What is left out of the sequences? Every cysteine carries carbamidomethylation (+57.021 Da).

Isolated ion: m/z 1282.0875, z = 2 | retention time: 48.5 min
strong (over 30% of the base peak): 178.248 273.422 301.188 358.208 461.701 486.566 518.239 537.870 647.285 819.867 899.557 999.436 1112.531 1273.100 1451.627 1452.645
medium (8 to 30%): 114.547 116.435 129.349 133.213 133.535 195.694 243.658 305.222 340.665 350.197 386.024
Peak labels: 301.188 -> y3, 358.208 -> y4, 518.239 -> y5, 647.285 -> y6, 819.867 -> b15-H2O++, 999.436 -> b8, 1112.531 -> b9, 1451.627 -> y14
Top candidate: WTESVQHMIADGATEFIECGPGK
ID confidence: 90%
Molecular formula: C111H167N29O37S2
Monoisotopic mass: 2562.1519 Da
Precursor error: +3.3 ppm
From protein: Malonyl CoA-acyl carrier protein transacylase (fabD, A0A0H5B1Y7)
Position in protein: 254-276
Organism: Prevotella intermedia
Precursor neutral mass: 2562.160 Da

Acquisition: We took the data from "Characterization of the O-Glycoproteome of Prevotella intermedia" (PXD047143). Species: Prevotella intermedia ATCC 25611 = DSM 20706. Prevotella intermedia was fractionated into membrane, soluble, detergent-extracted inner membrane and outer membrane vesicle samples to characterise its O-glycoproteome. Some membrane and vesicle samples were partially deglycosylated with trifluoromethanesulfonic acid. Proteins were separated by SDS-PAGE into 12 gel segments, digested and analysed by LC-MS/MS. Conditions of this sample: strain: ATCC 25611. Protease: trypsin. The mass spectrometer used for acquisition was Orbitrap Fusion Lumos.